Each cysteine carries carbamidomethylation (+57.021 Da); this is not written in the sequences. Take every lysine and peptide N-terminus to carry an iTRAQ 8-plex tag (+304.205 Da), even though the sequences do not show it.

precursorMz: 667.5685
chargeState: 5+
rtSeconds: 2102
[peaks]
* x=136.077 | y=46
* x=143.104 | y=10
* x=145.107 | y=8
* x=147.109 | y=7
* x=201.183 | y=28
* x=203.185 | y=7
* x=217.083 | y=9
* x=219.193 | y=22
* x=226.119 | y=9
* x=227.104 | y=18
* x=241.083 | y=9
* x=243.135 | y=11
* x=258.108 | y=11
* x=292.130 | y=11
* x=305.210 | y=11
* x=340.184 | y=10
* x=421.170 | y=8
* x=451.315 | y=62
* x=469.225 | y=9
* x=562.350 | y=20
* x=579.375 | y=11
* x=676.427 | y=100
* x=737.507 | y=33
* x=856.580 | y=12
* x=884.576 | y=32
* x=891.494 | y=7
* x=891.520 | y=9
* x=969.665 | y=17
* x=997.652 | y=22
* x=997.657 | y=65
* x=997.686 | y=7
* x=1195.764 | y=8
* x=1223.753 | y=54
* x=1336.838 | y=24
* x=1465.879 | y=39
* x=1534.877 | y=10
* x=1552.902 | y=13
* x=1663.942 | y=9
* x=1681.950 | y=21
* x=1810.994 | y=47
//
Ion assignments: y1 (451.315) | y2 (579.375) | y3 (676.427) | y5 (891.520) | b1 (737.507) | b2 (884.576) | b3 (997.657) | b5 (1223.753) | b6 (1336.838) | b7 (1465.879) | b8 (1552.902) | b9 (1681.950) | b10 (1810.994) | y2-NH3 (562.350) | b9-H2O (1663.942) | a2 (856.580) | a3 (969.665) | a5 (1195.764) | internal-ES (217.083) | internal-PQ (226.119) | internal-PE (227.104) | internal-EL (243.135) | internal-QE (258.108) | internal-YQ (292.130) | internal-LPE (340.184) | internal-EYQ (421.170) | internal-PELE (469.225) | imm. Y (136.077) | cleaved tag (305.210)
ID: KFLPELESEEYQELVTNPQK (confidence 0.99)
Modified residues: only the fixed ones; Molecular formula: C130[13C]21H241N34[15N]3O46; Mass error: -6.3 ppm; Matched intensity: 84%; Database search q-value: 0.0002; Precursor neutral mass: 3332.806 Da

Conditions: The sample was sourced from Arachis hypogaea. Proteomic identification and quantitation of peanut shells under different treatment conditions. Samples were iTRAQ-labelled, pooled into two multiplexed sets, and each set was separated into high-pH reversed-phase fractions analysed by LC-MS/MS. Sample details: run type: fraction series; material: shell; extract: high-pH reversed-phase peptide fraction; itraq channels: mixed treatment conditions. The proteins were cleaved with trypsin. Acquired on TripleTOF 5600.